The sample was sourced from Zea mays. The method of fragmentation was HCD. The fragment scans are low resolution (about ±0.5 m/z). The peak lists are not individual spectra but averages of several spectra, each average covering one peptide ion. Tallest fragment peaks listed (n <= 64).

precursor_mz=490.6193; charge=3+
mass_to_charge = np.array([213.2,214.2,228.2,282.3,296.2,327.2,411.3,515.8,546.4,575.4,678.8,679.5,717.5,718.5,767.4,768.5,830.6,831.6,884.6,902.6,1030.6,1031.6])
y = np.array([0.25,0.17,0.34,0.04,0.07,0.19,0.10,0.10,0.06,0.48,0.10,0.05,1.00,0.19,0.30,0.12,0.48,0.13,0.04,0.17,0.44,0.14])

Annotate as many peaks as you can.
y5 575.4 | y7 +AA 717.5 | y8 +L 830.6 | y10 +EA 1030.6 | y10^2 515.8 | y13^2 +VNL 678.8 | b2 +IV 213.2 | b3 +N 327.2 | y9-NH3 884.6 | y7 13C 718.5 | y8 13C 831.6 | y10 13C 1031.6

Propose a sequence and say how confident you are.
  IVNLEALAAGTNKR 0.99

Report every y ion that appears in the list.
y5, y7, y8, y10 and y13.

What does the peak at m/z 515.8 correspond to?
Ion y10^2 is the peak at m/z 515.8: the last 10 residues (EALAAGTNKR), charge 2+.

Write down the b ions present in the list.
b2 and b3.